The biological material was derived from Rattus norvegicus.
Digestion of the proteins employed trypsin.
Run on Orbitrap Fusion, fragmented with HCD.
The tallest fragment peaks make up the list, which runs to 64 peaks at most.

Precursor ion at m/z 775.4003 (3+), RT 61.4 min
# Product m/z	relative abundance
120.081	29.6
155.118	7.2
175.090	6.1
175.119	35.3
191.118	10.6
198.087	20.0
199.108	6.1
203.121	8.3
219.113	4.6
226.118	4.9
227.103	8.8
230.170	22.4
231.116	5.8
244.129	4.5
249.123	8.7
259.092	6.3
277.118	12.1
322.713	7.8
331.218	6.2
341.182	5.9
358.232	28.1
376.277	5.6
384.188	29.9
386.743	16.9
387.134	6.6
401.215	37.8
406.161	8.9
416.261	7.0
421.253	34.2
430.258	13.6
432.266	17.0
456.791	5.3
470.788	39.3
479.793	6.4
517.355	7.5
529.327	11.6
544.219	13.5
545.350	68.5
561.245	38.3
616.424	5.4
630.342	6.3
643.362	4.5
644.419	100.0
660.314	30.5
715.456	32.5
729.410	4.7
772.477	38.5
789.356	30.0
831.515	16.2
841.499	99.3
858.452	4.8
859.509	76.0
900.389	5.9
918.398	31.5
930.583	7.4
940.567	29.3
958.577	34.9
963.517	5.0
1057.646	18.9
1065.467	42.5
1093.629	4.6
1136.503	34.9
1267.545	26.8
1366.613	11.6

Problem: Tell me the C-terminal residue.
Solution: The residue is arginine (R).

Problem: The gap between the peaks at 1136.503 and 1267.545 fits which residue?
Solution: Between the peaks lies a gap of 131.042, matching methionine (M), for which the residue mass is 131.040.

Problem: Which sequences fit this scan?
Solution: (tmt)-TTLVAGSVVMAFEEVC(cam)PER
Reliability: very high, 99%

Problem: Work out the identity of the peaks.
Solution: 175.119 y1 +R, 401.215 y3 +PE, 561.245 y4 +C(cam), 660.314 y5 +V, 789.356 y6 +E, 918.398 y7 +E, 1065.467 y8 +F, 1136.503 y9 +A, 1267.545 y10 +M, 1366.613 y11 +V, 331.218 b1 +(tmt)-T, 432.266 b2 +T, 545.350 b3 +L, 644.419 b4 +V, 715.456 b5 +A, 772.477 b6 +G, 859.509 b7 +S, 958.577 b8 +V, 1057.646 b9 +V, 384.188 y3-NH3, 544.219 y4-NH3, 900.389 y7-H2O, 841.499 b7-H2O, 940.567 b8-H2O, 517.355 a3, 616.424 a4, 831.515 a7, 930.583 a8, 191.118 AF-CO internal, 199.108 PE-CO internal, 203.121 VM-CO internal, 219.113 AF internal, 226.118 GSV-H2O internal, 227.103 PE internal, 231.116 VM internal, 244.129 GSV internal, 249.123 FE-CO internal, 259.092 EE internal, 277.118 FE internal, 387.134 C(cam)PE internal, 406.161 FEE internal, 120.081 imm(F), 230.170 tag ion